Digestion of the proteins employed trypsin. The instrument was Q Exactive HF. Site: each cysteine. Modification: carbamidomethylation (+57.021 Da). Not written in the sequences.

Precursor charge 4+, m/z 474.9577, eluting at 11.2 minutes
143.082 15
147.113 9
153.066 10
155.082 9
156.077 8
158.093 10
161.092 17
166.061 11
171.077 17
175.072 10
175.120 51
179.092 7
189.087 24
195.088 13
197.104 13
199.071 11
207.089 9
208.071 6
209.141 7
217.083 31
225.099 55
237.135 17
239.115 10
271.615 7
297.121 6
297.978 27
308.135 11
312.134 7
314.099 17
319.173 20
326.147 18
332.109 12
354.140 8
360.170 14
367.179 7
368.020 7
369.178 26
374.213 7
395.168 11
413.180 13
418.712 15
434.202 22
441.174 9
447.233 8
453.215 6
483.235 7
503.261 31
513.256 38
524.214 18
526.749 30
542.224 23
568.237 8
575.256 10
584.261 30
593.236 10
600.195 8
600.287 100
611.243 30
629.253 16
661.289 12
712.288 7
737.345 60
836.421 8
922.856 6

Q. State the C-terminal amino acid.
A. Arginine, written R.

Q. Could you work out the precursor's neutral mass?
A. 1895.802 Da = 4 × (m/z − 1.00728).

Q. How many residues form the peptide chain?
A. Length: 18 residues.

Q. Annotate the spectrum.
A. 175.120 = y1 +R, 513.256 = y5, 600.287 = y6 +S, 737.345 = y7 +H, 369.178 = y7 2+, 836.421 = y8 +V, 418.712 = y8 2+, 483.235 = y9 2+ +E, 526.749 = y10 2+ +S, 584.261 = y11 2+ +D, 189.087 = b2 +TS, 326.147 = b3 +H, 413.180 = b4 +S, 542.224 = b5 +E, 271.615 = b5 2+, 629.253 = b6 +S, 158.093 = y1-NH3, 360.170 = y7-H2O 2+, 575.256 = y11-H2O 2+, 171.077 = b2-H2O, 308.135 = b3-H2O, 395.168 = b4-H2O, 524.214 = b5-H2O, 611.243 = b6-H2O, 712.288 = b7-H2O, 161.092 = a2, 197.104 = internal SH-CO, 199.071 = internal SE-H2O, 207.089 = internal SH-H2O, 209.141 = internal VH-CO, 217.083 = internal SE, 225.099 = internal SH, 237.135 = internal VH, 312.134 = internal SHS, 314.099 = internal DSE-H2O, 332.109 = internal DSE, 354.140 = internal HSE, 441.174 = internal SHSE

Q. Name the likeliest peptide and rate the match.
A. TSHSESTDSEVHSGGSHR
Certainty: very strong

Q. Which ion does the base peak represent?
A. m/z: 600.287 | Ion: y6 | Description: the last 6 residues (SGGSHR), charge 1+

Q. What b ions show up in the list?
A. b2, b3, b4, b5 and b6.